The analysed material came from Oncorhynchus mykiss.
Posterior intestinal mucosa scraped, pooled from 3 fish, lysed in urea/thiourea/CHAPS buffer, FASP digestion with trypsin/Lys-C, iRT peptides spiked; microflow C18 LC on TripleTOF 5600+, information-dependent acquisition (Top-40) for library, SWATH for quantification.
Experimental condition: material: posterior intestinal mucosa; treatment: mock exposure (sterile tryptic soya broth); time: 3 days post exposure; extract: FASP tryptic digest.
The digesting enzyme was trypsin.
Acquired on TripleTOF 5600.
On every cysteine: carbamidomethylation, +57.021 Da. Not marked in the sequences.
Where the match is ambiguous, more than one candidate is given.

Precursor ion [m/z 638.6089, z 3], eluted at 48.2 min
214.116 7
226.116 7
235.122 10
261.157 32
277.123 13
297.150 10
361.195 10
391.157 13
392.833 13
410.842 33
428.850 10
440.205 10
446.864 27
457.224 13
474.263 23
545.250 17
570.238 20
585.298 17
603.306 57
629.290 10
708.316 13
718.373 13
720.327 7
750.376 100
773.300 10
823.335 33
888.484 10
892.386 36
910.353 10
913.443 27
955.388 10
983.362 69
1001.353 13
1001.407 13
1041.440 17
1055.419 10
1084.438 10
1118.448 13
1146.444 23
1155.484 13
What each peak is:
261.157  y3+
391.157  int(FEN)
457.224  y8++
474.263  y5+
545.250  b6-H2O+
585.298  y6-H2O+
603.306  y6+
708.316  b7-H2O+
750.376  y7+
823.335  b8-H2O+
913.443  y8+
983.362  b9-H2O+
1146.444  b10-H2O+
Interpretation: EAAPHGYDCYFENVGGK (90%)
Modifications: only the fixed ones
Explained intensity: 55%
Bonds covered: 5 of 16
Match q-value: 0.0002
Observed mass: 1912.805 Da